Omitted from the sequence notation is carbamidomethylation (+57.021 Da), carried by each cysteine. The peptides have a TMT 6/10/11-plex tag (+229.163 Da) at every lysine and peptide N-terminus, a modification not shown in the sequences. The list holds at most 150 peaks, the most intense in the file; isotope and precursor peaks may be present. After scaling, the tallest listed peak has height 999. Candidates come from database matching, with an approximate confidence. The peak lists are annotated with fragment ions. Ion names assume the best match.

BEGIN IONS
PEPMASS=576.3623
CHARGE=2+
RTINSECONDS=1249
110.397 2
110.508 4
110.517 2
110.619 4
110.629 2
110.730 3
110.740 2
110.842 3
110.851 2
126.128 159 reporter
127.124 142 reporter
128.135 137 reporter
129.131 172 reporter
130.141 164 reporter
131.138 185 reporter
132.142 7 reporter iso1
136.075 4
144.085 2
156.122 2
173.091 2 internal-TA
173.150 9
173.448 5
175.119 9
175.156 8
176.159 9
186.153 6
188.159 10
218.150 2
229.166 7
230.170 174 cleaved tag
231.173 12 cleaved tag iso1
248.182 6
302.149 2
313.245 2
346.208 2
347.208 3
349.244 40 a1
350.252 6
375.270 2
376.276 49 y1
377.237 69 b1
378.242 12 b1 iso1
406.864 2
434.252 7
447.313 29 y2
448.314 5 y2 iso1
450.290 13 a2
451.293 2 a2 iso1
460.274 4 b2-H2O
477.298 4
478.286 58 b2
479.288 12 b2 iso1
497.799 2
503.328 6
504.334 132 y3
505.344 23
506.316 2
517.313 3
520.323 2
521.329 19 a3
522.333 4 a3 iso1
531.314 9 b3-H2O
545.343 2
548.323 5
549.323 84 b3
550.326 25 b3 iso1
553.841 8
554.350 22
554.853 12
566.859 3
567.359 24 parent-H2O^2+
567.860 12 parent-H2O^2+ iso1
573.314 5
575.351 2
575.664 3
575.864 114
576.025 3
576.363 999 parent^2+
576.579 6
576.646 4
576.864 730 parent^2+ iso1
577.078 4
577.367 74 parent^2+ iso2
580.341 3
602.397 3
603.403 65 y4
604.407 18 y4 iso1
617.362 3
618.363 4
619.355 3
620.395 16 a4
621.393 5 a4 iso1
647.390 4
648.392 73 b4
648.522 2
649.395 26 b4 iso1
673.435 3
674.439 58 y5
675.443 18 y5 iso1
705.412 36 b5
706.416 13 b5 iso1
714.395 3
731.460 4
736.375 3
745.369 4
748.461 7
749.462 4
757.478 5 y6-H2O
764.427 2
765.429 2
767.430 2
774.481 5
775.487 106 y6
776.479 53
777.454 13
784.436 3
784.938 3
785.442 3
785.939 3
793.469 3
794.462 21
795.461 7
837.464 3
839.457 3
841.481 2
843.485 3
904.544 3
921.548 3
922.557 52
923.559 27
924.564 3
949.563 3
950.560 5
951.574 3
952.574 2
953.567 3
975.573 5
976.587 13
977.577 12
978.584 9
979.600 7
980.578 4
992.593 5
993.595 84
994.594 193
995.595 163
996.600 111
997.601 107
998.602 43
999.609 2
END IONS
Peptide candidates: {"FTAVGAK": "99%"}
Formula: C48[13C]8H92N10[15N]2O13; Calculated mass: 1150.7116 Da; Precursor error: -1.3 ppm; Matched intensity: 74%; Observed mass: 1150.710 Da; Order not shown by the fragments: none

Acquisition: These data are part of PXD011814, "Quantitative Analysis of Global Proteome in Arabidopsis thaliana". Sample origin: Arabidopsis thaliana. Experimental condition: material: seedling. The proteins underwent trypsin digestion. Acquisition details: instrument Q Exactive, fragmentation HCD.